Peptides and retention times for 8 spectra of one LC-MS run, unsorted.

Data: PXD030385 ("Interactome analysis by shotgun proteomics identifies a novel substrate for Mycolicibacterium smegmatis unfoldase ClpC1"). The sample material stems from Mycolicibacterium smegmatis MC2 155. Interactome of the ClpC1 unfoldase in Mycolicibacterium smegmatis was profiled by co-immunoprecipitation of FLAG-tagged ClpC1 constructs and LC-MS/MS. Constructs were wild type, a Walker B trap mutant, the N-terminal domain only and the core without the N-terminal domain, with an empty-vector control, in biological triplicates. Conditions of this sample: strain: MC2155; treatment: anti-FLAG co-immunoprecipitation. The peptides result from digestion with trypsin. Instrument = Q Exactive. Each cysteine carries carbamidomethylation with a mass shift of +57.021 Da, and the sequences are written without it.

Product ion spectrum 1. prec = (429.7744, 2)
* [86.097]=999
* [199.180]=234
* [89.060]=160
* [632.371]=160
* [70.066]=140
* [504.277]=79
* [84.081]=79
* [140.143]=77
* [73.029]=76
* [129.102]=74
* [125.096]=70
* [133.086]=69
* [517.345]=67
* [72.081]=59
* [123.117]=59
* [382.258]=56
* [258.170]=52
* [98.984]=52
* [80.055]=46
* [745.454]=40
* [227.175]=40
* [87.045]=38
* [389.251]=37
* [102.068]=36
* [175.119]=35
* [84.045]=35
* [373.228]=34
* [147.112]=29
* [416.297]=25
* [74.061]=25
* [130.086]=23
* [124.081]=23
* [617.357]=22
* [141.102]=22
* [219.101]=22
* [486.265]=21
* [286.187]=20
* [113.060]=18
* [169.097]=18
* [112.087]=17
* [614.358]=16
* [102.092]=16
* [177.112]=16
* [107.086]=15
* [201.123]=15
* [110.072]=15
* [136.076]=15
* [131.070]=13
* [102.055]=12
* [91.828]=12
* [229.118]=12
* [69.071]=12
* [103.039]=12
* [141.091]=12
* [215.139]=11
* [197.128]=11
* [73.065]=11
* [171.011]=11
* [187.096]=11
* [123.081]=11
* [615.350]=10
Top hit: LLDTIRK [99%]
Identified fragments: imm. L/I 86.097, a2+ 199.180, y5+ 632.371, imm. K-NH3 84.081, y1-H2O+ 129.102, y4+ 517.345, y6+ 745.454, b2+ 227.175, y6++ 373.228, y1+ 147.112, y3+ 416.297, imm. T 74.061, y1-NH3+ 130.086, int(DTIR) 486.265, y2-NH3+ 286.187, imm. R-NH3 112.087, y5-H2O+ 614.358, int(LD-CO) 201.123, int(LD) 229.118, int(TI) 215.139, int(TI-H2O) 197.128, y5-NH3+ 615.350
Recorded at 81.9 min

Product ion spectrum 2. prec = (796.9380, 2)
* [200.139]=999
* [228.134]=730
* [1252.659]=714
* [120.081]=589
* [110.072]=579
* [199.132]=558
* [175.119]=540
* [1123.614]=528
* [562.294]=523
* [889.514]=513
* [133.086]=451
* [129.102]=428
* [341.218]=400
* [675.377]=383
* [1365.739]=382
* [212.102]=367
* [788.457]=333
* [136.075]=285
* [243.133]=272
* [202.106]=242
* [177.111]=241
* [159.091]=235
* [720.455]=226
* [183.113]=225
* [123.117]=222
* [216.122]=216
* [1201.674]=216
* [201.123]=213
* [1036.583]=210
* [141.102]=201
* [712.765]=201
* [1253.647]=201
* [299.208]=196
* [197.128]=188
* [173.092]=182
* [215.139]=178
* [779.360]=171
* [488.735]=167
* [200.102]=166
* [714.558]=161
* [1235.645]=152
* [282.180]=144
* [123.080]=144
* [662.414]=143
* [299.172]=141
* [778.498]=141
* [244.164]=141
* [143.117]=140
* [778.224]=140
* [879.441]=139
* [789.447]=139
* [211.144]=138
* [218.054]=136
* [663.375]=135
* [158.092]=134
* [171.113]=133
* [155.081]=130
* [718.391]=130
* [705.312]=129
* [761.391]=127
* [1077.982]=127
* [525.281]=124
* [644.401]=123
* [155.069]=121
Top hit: NLLESFTLLSNVSR [99%]
Identified fragments: a2+ 200.139, b2+ 228.134, y11+ 1252.659, imm. F 120.081, y1+ 175.119, y10+ 1123.614, y5+ 562.294, y8+ 889.514, b3+ 341.218, y6+ 675.377, y12+ 1365.739, y7+ 788.457, int(LE) 243.133, int(LS-H2O) 183.113, int(LS) 201.123, y9+ 1036.583, int(TL-H2O) 197.128, int(TL) 215.139, y11-NH3+ 1235.645, y1-NH3+ 158.092
Recorded at 87.4 min

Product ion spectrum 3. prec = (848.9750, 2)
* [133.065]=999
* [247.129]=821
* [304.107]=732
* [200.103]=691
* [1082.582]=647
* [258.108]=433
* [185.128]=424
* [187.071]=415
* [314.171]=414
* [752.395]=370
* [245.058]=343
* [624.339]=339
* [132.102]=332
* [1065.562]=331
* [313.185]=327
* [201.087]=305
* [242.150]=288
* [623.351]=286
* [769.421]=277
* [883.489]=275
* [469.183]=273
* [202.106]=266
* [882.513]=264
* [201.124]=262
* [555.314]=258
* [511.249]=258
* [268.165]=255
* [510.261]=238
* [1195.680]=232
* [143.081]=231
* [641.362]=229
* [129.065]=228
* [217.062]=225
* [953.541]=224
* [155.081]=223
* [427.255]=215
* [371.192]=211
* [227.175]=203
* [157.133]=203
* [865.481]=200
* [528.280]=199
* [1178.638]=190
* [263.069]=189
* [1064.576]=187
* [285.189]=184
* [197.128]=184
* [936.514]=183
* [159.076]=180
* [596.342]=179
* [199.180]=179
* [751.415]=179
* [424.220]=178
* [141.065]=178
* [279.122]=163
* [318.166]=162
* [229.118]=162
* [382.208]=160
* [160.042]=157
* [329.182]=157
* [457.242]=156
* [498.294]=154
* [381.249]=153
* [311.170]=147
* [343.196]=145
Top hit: GAALNTIQIAELLAADL [99%]
Identified fragments: y2+ 247.129, b3+ 200.103, b11+ 1082.582, int(AAD) 258.108, int(AL) 185.128, int(AD) 187.071, int(IAE) 314.171, b8-NH3+ 752.395, b7-NH3+ 624.339, y1+ 132.102, b11-NH3+ 1065.562, b4+ 313.185, int(AE) 201.087, int(IQ) 242.150, b7-H2O+ 623.351, b8+ 769.421, b9+ 882.513, b6-NH3+ 511.249, b6-H2O+ 510.261, int(AA) 143.081, b7+ 641.362, b2+ 129.065, b10+ 953.541, int(IAEL) 427.255, y4-H2O+ 371.192, int(LL) 227.175, int(AL-CO) 157.133, b9-NH3+ 865.481, b6+ 528.280, b12-NH3+ 1178.638, b11-H2O+ 1064.576, b10-NH3+ 936.514, int(AD-CO) 159.076, int(LL-CO) 199.180, b8-H2O+ 751.415, y3+ 318.166, y2-H2O+ 229.118, int(LNT) 329.182, int(NTIQ) 457.242, int(LNT-H2O) 311.170, int(TIQ) 343.196
Recorded at 92.2 min

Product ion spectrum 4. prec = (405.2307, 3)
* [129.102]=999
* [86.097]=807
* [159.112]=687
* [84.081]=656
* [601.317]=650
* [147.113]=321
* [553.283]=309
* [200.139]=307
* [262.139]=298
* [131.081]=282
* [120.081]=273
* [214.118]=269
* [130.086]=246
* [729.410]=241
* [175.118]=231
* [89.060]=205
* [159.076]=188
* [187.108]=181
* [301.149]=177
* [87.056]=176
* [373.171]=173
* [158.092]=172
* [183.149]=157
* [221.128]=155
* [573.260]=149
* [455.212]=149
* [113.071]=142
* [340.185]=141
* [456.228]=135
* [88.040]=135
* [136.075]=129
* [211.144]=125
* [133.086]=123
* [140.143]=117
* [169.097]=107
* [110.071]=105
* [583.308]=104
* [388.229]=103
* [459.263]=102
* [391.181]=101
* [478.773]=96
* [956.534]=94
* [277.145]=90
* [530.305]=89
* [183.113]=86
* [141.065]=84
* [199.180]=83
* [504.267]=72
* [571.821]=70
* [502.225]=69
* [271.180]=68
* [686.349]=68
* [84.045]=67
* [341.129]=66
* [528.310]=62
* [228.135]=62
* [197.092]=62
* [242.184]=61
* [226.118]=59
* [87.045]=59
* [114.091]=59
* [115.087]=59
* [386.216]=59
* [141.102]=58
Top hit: ASVNIKPLEDK [99%]
Identified fragments: y1-H2O+ 129.102, imm. L/I 86.097, imm. K-NH3 84.081, y5+ 601.317, y1+ 147.113, y2+ 262.139, a2+ 131.081, y1-NH3+ 130.086, y6+ 729.410, b2+ 159.076, int(SVN) 301.149, imm. N 87.056, y3-H2O+ 373.171, int(PLED) 455.212, int(PLE) 340.185, imm. D 88.040, y5-H2O+ 583.308, y3+ 391.181, y8++ 478.773, y8+ 956.534, b2-H2O+ 141.065, y4+ 504.267, y10++ 571.821, imm. E-H2O 84.045, y9++ 528.310
Recorded at 80.5 min

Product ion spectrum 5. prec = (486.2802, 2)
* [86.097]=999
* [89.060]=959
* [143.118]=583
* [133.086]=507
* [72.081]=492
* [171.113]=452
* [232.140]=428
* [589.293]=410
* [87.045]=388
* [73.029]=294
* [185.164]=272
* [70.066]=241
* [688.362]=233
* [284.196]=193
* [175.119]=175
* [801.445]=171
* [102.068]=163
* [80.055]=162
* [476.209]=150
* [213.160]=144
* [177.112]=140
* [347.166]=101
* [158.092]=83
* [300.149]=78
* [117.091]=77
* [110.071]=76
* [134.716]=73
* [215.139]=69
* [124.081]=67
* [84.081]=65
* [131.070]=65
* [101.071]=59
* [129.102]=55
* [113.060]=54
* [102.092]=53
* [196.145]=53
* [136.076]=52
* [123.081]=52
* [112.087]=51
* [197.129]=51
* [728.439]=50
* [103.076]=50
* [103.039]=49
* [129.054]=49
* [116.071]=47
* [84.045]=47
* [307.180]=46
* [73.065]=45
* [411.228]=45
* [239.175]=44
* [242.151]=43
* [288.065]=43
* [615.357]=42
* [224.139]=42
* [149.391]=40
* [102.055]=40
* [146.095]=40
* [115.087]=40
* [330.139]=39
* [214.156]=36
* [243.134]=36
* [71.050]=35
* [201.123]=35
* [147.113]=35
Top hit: AVLVLEDGR [99%]
Identified fragments: imm. L/I 86.097, a2+ 143.118, imm. V 72.081, b2+ 171.113, y2+ 232.140, y5+ 589.293, int(VL-CO) 185.164, y6+ 688.362, b3+ 284.196, y1+ 175.119, y7+ 801.445, y4+ 476.209, int(VL) 213.160, y3+ 347.166, y1-NH3+ 158.092, int(LE-CO) 215.139, imm. R-NH3 112.087, imm. E-H2O 84.045, imm. E 102.055, y3-NH3+ 330.139, int(LE) 243.134
Recorded at 79.2 min

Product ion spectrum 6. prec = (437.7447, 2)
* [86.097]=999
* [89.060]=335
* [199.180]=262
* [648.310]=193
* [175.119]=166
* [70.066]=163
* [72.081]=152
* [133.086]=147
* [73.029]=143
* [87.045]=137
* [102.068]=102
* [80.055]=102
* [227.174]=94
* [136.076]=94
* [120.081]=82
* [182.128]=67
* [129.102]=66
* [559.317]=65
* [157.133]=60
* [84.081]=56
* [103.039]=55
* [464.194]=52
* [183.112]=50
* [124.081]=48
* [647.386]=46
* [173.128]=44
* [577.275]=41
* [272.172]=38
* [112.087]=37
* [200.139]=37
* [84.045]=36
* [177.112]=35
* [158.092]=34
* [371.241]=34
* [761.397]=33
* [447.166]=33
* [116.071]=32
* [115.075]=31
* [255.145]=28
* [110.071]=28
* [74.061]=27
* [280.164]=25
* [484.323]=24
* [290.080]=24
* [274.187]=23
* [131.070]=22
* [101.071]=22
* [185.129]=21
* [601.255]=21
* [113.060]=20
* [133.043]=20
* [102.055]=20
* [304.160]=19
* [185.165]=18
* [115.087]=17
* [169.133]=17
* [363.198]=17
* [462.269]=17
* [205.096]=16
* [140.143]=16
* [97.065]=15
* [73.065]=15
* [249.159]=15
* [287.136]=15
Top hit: LLAICER [99%]
Identified fragments: imm. L/I 86.097, a2+ 199.180, y5+ 648.310, y1+ 175.119, b2+ 227.174, int(LA-CO) 157.133, y3+ 464.194, y4+ 577.275, imm. R-NH3 112.087, imm. E-H2O 84.045, y1-NH3+ 158.092, y6+ 761.397, y3-NH3+ 447.166, int(CE) 290.080, int(LA) 185.129, imm. C(cam) 133.043, imm. E 102.055, y2+ 304.160, y2-NH3+ 287.136
Recorded at 79.4 min

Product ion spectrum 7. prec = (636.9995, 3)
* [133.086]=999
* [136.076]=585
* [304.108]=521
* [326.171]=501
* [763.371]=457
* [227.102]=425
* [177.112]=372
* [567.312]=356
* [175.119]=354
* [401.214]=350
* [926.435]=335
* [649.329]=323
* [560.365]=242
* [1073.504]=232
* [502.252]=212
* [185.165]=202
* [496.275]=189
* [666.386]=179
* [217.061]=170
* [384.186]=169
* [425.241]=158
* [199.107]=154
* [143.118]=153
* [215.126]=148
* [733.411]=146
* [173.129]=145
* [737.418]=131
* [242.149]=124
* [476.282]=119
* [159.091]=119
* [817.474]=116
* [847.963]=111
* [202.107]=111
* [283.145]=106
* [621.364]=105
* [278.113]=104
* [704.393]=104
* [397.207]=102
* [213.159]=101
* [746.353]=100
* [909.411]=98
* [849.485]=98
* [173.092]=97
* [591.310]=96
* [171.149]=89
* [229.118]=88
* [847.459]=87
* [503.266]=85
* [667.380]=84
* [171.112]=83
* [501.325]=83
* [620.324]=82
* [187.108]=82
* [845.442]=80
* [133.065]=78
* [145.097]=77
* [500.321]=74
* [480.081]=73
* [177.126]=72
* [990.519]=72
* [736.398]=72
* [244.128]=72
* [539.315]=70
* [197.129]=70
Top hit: VAPEVVAAVFYNFTPER [99%]
Identified fragments: imm. Y 136.076, int(PEV) 326.171, y6+ 763.371, int(PEVVAA) 567.312, y1+ 175.119, y3+ 401.214, y7+ 926.435, y5+ 649.329, y8+ 1073.504, b5+ 496.275, b7+ 666.386, y3-NH3+ 384.186, int(PEVV) 425.241, a2+ 143.118, b8+ 737.418, int(VAA) 242.149, b4+ 397.207, y7-NH3+ 909.411, b2+ 171.112
Recorded at 86.6 min

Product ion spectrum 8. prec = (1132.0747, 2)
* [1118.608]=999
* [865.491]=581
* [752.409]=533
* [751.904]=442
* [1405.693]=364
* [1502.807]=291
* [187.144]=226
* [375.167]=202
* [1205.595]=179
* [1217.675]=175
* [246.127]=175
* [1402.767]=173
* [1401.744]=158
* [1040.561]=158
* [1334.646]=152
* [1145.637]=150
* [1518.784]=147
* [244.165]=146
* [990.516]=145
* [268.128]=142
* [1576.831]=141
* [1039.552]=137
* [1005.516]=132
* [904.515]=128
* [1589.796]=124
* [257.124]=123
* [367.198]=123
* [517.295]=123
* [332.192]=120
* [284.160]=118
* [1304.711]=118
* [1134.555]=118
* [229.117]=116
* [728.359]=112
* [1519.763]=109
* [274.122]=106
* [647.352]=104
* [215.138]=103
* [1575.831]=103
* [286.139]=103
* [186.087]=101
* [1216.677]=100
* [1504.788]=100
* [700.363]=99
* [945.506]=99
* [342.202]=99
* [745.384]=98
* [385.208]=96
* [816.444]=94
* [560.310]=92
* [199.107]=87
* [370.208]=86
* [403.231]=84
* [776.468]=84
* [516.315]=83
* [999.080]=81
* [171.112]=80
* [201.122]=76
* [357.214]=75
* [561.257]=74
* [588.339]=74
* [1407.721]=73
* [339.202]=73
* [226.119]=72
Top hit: LDLFNAALAEAESGTTAAATTPK [99%]
Identified fragments: y15+ 1405.693, y13+ 1205.595, y14+ 1334.646, y2+ 244.165, y11+ 1005.516, y17+ 1589.796, int(NAA) 257.124, y5+ 517.295, y12+ 1134.555, b2+ 229.117, b7-NH3+ 728.359, b3+ 342.202, b7+ 745.384, int(ALAE) 385.208, int(NAAL) 370.208, a2+ 201.122, y6+ 588.339
Recorded at 84.0 min